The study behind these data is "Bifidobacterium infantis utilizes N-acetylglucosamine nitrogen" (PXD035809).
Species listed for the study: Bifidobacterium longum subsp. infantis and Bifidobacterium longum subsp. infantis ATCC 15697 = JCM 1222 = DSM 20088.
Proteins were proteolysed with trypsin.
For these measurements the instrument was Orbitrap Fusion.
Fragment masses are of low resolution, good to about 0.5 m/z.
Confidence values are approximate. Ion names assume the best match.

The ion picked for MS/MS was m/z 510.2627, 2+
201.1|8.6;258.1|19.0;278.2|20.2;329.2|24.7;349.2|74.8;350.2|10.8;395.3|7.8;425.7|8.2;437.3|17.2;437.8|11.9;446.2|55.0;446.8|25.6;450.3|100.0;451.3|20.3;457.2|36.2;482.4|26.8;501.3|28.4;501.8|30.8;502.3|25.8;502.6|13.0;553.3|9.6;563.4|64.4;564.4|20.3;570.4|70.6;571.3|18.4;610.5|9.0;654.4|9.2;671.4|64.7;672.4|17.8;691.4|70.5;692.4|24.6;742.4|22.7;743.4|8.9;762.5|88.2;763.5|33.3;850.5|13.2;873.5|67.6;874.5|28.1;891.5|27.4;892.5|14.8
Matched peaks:
- 278.2: y2
- 349.2: y3
- 450.3: y4
- 563.4: y5
- 691.4: y6
- 762.5: y7
- 891.5: y8
- 446.2: y8^2
- 258.1: b3
- 329.2: b4
- 457.2: b5
- 570.4: b6
- 671.4: b7
- 742.4: b8
- 873.5: b9
- 553.3: b6-17
- 654.4: b7-17
- 501.3: precursor-18^2
- 350.2: y3 13C
- 451.3: y4 13C
- 564.4: y5 13C
- 571.3: b6 13C
- 672.4: b7 13C
- 692.4: y6 13C
- 743.4: b8 13C
- 763.5: y7 13C
- 892.5: y8 13C
Candidates, best first:
1. GAEAQITAMK [99%]
PTMs: none
Monoisotopic mass: 1018.5117 Da
Precursor mass error: -0.9 ppm
Bonds covered: 8 of 9
Taxon: Bifidobacterium longum
Measured neutral mass: 1018.511 Da
Order not fixed by the main ion series: G1-A2